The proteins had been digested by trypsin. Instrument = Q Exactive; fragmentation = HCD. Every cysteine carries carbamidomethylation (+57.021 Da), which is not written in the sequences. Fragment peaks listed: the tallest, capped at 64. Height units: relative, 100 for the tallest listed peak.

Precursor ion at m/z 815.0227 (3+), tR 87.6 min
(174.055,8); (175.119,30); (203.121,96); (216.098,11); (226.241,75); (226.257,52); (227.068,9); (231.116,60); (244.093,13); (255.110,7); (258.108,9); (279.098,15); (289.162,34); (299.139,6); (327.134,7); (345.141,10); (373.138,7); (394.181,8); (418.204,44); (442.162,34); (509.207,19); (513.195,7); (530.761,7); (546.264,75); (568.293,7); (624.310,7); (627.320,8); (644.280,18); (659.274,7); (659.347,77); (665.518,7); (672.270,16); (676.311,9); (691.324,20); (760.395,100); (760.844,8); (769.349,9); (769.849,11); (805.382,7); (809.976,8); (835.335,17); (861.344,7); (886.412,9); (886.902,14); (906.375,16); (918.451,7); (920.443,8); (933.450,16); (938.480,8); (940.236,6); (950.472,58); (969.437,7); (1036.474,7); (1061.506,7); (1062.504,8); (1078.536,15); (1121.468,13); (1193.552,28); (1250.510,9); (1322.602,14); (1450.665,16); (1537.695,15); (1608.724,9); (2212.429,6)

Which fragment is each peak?
175.119: y1, 289.162: y2, 418.204: y3, 546.264: y4, 659.347: y5, 760.395: y6, 950.472: y7, 1078.536: y8, 1193.552: y9, 1322.602: y10, 1450.665: y12, 1537.695: y13, 769.349: y13^2, 1608.724: y14, 886.412: y15^2, 231.116: b2, 394.181: b3, 509.207: b4, 672.270: b5, 835.335: b6, 906.375: b7, 1121.468: b10, 1250.510: b11, 933.450: y7-17, 1061.506: y8-17, 530.761: y8-18^2, 760.844: y13-17^2, 203.121: a2, 644.280: a5, 216.098: internal ASG, 244.093: internal DQ, 258.108: internal QE, 279.098: internal YD, 299.139: internal YY-28, 327.134: internal YY, 345.141: internal SGAE, 373.138: internal EDQ, 442.162: internal YDY, 513.195: internal DYYA, 769.849: y13^2+i, 1062.504: y8-17+i

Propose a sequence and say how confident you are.
MVYDYYASGAEDQW[Trp->Kynurenin]TLQENR (0.90)

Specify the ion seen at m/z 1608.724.
The peak at m/z 1608.724 is assigned to y14, which represents the last 14 residues (ASGAEDQWTLQENR), charge 1+.

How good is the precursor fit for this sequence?
From the calculated m/z, 815.0217, an error of +1.2 ppm follows.